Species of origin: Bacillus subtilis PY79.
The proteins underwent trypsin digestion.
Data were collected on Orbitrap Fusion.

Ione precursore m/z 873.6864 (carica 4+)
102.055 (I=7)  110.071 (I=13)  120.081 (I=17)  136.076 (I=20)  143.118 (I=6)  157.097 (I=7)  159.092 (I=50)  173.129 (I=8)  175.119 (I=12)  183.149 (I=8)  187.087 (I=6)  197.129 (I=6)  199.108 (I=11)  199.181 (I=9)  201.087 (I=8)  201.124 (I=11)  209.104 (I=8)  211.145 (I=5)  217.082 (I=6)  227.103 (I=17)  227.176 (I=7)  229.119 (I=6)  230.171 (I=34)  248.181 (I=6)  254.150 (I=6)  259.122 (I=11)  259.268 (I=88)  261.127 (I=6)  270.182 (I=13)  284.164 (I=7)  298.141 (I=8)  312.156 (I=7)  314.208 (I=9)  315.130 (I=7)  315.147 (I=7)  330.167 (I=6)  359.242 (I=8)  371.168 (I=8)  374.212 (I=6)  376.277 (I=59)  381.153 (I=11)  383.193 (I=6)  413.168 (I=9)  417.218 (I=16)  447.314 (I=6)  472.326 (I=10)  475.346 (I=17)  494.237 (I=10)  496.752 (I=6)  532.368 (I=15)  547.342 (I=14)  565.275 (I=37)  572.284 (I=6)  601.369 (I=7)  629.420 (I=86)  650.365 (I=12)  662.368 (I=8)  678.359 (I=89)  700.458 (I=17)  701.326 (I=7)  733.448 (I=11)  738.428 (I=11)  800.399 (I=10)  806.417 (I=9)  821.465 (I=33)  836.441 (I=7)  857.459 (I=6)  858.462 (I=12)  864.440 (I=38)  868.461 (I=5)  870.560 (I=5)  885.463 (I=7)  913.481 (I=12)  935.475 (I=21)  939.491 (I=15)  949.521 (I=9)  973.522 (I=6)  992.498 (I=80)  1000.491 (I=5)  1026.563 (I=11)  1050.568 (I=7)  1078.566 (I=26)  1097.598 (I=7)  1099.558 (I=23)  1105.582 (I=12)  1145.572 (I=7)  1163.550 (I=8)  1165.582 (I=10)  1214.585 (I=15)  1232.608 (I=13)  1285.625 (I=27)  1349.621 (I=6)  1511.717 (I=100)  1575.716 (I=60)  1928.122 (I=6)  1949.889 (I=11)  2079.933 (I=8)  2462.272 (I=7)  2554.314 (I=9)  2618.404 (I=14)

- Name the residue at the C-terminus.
  Arginine, symbol R.

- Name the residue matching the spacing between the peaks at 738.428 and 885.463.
  The gap amounts to 147.035; the matching residue is methionine (M) with oxidation at residue mass 147.035.

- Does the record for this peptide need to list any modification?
  Yes. Modification list: oxidation on M27.

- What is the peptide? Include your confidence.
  {"HAGDIALWAGLAGGAESILIPEADYDM(ox)HEIIAR": 0.99}

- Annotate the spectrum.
  102.055 → imm. E
110.071 → imm. H
136.076 → imm. Y
159.092 → imm. W
175.119 → y1
209.104 → b2
298.141 → internal PEA
312.156 → internal ESI-H2O
314.208 → internal SIL
315.130 → internal GGAE
315.147 → internal WAG
330.167 → internal ESI
359.242 → y3
381.153 → b4
413.168 → internal PEAD
472.326 → y4
494.237 → b5
496.752 → b10^2+
565.275 → b6
601.369 → y5
650.365 → a7
678.359 → b7
738.428 → y6
821.465 → y7-CH4SO
836.441 → a8
864.440 → b8
885.463 → y7
935.475 → b9
992.498 → b10
1000.491 → y8
1099.558 → y9-CH4SO
1105.582 → b11
1163.550 → y9
1214.585 → y10-CH4SO
1285.625 → y11-CH4SO
1349.621 → y11
1511.717 → y13-CH4SO
1575.716 → y13

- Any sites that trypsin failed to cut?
  The peptide contains none.